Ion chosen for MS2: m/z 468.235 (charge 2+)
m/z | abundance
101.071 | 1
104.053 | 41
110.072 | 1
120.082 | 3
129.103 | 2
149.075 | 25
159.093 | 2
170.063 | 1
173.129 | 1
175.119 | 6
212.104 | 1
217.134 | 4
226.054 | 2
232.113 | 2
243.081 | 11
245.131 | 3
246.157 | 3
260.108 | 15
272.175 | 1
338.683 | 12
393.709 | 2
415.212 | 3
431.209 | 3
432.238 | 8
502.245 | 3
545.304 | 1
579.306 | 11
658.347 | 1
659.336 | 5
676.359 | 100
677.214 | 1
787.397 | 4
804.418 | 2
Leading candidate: MQPFWAR [99%]
Mods: none
Calculated mass: 934.4483 Da
Intensity explained: 86%
Source protein: Multimeric flavodoxin WrbA (DEACI_2488, A0A8S0W8F9)
Order not shown by the fragments: none
What each peak is:
175.119	y1
246.157	y2
432.238	y3
579.306	y4
676.359	y5
338.683	y5^2
804.418	y6
260.108	b2
415.212	y3-NH3
659.336	y5-NH3
787.397	y6-NH3
243.081	b2-NH3
232.113	a2
217.134	internal-PF-CO
245.131	internal-PF
431.209	internal-PFW
502.245	internal-PFWA
101.071	immonium Q
104.053	immonium M
120.082	immonium F
159.093	immonium W

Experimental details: The specimen is from Acididesulfobacillus acetoxydans. Enzyme: trypsin. Recorded with HCD fragmentation (instrument: Orbitrap Exploris 480).